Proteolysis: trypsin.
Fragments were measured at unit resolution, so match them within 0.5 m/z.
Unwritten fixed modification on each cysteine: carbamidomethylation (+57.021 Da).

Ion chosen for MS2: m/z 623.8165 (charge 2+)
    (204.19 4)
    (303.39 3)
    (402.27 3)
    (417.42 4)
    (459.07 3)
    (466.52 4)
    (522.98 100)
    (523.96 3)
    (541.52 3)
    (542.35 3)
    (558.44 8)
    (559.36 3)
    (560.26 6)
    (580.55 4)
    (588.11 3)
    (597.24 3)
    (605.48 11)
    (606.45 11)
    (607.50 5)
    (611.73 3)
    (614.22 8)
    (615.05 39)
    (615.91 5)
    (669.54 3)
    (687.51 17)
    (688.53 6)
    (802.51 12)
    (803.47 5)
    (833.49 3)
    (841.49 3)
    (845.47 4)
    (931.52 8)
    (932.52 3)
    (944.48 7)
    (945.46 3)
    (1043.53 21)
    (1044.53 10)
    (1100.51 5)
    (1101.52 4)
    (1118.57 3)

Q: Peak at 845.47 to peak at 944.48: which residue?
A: The spacing of 99.01 matches valine (V), whose residue mass is 99.07.

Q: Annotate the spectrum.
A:
204.19,y2 +GK
303.39,y3 +V
402.27,y4 +V
558.44,y5 +R
687.51,y6 +E
802.51,y7 +D
931.52,y8 +E
466.52,y8(2+)
522.98,y9(2+) +L
580.55,y10(2+) +D
560.26,b5
845.47,b7 +ER
944.48,b8 +V
1043.53,b9 +V
1100.51,b10 +G
669.54,y6-H2O
542.35,b5-H2O
615.05,precursor-H2O(2+)
559.36,y5 M+1
688.53,y6 M+1
803.47,y7 M+1
932.52,y8 M+1
945.46,b8 M+1
1101.52,b10 M+1

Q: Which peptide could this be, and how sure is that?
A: SDLEDERVVGK
Assignment confidence: 0.99
Not ruled out: -

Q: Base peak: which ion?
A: The ion observed at m/z 522.98 is y9(2+). It represents the last 9 residues (LEDERVVGK), charge 2+.